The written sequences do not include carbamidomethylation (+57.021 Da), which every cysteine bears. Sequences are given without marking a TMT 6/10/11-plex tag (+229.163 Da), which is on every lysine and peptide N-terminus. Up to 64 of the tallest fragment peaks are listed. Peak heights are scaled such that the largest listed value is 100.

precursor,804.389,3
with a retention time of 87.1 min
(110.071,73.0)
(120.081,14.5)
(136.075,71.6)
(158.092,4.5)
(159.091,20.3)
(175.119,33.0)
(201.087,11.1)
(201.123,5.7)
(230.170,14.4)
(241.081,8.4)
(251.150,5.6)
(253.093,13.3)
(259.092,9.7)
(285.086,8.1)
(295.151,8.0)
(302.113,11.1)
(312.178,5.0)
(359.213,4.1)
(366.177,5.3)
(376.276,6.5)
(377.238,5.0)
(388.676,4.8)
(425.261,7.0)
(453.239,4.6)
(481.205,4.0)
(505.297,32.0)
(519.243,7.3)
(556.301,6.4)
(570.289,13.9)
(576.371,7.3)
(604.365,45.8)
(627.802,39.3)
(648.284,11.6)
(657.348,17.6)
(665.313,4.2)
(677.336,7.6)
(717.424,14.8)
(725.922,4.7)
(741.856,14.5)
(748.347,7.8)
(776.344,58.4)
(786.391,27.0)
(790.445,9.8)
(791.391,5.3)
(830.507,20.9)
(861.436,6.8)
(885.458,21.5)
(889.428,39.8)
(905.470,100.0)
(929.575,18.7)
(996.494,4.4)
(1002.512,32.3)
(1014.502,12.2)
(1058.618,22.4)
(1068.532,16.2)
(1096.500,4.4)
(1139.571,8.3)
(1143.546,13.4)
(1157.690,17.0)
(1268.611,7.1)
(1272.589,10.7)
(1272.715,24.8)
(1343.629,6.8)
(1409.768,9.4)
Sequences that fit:
  FQVWDYAEEEVETMLHR, probability 99%
Monoisotopic mass: 2410.1466 Da
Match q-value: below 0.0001
From protein: 5-hydroxymethyl-dUMP N-hydrolase (Dnph1, Q80VJ3)
Position in protein: 129-145
Residues the ladder does not order: none
Ions assigned: 175.12 y1, 312.18 y2, 425.26 y3, 556.30 y4, 657.35 y5, 786.39 y6, 885.46 y7, 1014.50 y8, 1143.55 y9, 1272.59 y10, 1343.63 y11, 377.24 b1, 505.30 b2, 604.37 b3, 790.45 b4, 905.47 b5, 1068.53 b6, 1139.57 b7, 1268.61 b8, 158.09 y1-NH3, 295.15 y2-NH3, 996.49 y8-H2O, 576.37 a3, 201.09 int(AE), 241.08 int(EE-H2O), 251.15 int(LH), 259.09 int(EE), 302.11 int(WD), 110.07 Imm-H, 120.08 Imm-F, 136.08 Imm-Y, 159.09 Imm-W, 230.17 intact tag
Probable co-eluting peptide: ECEQILHDVEVLSSLALAR/3 at m/z 804.43, with 519.24 b2, 648.28 b3, 717.42 y7, 776.34 b4, 830.51 y8, 889.43 b5, 929.58 y9, 1002.51 b6, 1058.62 y10, 1157.69 y11, 1272.72 y12, 1409.77 y13

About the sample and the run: The sample was taken from Mus musculus. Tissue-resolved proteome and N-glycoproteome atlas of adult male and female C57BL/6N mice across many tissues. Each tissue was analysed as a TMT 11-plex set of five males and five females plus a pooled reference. Conditions of this sample: strain: C57BL/6N; sex: male and female mixed in TMT set. The protease here was trypsin. Fragment spectra were generated by HCD and measured on Orbitrap Exploris 240.